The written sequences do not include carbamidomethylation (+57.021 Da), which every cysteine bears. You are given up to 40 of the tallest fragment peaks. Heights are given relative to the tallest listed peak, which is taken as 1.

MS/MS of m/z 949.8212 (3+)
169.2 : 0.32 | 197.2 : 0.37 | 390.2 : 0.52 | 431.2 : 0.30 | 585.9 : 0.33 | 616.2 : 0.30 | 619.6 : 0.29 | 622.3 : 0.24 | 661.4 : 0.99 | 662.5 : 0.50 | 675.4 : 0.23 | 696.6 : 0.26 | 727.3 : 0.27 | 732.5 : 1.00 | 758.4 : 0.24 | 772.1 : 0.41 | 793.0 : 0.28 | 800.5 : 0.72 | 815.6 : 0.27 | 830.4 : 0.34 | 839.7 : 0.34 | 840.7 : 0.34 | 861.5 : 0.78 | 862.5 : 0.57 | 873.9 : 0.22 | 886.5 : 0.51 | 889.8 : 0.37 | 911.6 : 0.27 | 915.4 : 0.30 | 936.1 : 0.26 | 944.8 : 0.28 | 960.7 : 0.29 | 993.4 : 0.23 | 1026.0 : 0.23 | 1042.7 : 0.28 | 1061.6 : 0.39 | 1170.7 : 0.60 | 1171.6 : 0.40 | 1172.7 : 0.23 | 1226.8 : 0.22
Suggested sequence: VTRGDSLALEQPVYAGETVEAGTLSQR
Confidence: probable, 90%
PTMs: none
Chemical formula: C121H199N35O44
Calculated mass: 2846.4410 Da
Precursor error: +0.3 ppm
Intensity explained: 52%
Backbone bonds with an ion: 10 of 26
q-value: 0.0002
Observed mass: 2846.442 Da
Matched peaks:
y3 +SQR: 390.2
y6 +GTL: 661.4
y7 +A: 732.5
y8 +E: 861.5
y8++: 431.2
y9 +V: 960.7
y10 +T: 1061.6
y16++: 839.7
b6: 616.2
b8 +LA: 800.5
b10 +LE: 1042.7
b11 +Q: 1170.7
b11++: 585.9
b18++: 944.8
y6 iso1: 662.5
b11 iso1: 1171.6

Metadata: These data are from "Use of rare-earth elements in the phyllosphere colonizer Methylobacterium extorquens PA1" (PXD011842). Source species: Methylorubrum extorquens PA1. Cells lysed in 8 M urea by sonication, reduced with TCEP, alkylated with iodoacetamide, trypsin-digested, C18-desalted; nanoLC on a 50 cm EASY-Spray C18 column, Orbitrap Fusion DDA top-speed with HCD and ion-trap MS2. Sample details: strain: PA1; material: bacterial cells. The protease here was trypsin. Acquisition: HCD on Orbitrap Fusion. MS2 resolution: low (0.5 m/z tolerance).